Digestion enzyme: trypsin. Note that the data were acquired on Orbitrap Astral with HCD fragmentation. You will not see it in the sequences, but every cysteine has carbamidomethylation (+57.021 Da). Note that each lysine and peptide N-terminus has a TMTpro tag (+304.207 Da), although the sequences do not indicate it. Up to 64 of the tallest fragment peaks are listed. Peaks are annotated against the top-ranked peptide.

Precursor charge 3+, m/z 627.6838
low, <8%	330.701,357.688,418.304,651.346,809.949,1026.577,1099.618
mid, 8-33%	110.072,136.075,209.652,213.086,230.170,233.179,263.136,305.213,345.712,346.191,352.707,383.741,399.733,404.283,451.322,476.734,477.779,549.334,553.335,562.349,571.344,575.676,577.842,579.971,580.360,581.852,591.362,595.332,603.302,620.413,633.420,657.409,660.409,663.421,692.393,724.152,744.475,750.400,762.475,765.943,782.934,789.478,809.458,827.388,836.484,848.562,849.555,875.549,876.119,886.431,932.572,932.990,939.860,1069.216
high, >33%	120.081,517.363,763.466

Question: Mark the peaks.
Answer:
451.322 y1
580.360 y2
477.779 y6(2+)
404.283 b1
517.363 b2
1026.577 b6
562.349 y2-18
345.712 y4-18(2+)
120.081 Imm-F
136.075 Imm-Y
305.213 cleaved tag

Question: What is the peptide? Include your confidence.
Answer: VLYSCVFGAEK
Confidence in the match: 0.98

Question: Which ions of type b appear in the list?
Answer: b1, b2 and b6.

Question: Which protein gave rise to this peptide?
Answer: AP-5 complex subunit sigma-1 (AP5S1, Q9NUS5), residues 23 to 33.